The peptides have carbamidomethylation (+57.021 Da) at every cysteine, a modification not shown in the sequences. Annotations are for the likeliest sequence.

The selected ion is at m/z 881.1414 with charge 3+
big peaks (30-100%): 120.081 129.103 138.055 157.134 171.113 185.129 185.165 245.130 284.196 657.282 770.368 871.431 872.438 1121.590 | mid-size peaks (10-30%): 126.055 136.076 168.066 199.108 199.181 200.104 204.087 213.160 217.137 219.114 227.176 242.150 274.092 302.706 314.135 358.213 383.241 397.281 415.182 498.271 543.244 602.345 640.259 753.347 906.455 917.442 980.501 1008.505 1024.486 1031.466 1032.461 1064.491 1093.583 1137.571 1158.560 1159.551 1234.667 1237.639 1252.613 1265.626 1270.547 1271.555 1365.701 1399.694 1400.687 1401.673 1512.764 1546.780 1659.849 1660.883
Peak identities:
  1024.486 y(10)
  1137.571 y(11) +L
  1265.626 y(13) +GA
  980.501 b(9)
  1093.583 b(10) +L
  136.076 immonium Y
Suggested sequence: LHLETDSLALVALGALDTALYAAGSK[+27.9949]
Probability: 0.40
Alternative assignments: none found

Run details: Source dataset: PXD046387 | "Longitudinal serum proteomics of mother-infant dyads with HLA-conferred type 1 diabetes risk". The sample derives from Homo sapiens. Recorded for this sample: material: serum; clinical group: HLA-conferred type 1 diabetes risk. The protein sample was treated with trypsin for digestion. Instrument used: Q Exactive HF. Fragmentation used: HCD.